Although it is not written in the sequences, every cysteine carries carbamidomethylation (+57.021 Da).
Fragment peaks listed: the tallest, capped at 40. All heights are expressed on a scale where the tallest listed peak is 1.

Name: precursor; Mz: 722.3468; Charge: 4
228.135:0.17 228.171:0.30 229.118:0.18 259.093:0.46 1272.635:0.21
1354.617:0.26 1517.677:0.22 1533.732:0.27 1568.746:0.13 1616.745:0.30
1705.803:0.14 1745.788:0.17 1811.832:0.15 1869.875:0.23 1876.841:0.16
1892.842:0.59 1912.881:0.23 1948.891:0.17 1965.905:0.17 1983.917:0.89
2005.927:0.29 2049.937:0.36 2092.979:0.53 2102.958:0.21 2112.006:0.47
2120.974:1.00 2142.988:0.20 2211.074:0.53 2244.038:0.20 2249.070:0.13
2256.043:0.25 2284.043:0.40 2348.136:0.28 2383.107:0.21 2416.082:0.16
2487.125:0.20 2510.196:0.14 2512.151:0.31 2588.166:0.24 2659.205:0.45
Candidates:
#1 VKATAGDTHLGGEDFDNRLVNH[Oxidation]FVEE | outside chance
Peak labels:
228.135,int LGG
228.171,b2
259.093,y2-H2O
1272.635,y10
1892.842,y16
2005.927,y17
2142.988,y18
2211.074,b21
2244.038,y19
2416.082,y21
2487.125,y22
2588.166,y23
2659.205,y24

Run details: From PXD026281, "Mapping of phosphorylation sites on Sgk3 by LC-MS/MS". Organism of origin: Homo sapiens. The study maps phosphorylation sites on recombinant human Sgk3 kinase purified from two expression hosts, insect Sf9 cells and human HEK 293T cells, to check stimulation loop, turn motif and hydrophobic motif phosphorylation. Each purified protein was digested with GluC and analysed by LC-MS/MS. The sample: strain: HEK 293T cells (expression host); material: purified recombinant Sgk3 protein; extract: GluC digest. Digestion of the proteins employed Glu-C. The instrument was Q Exactive. Note that fragments of known charge are reported as if singly charged.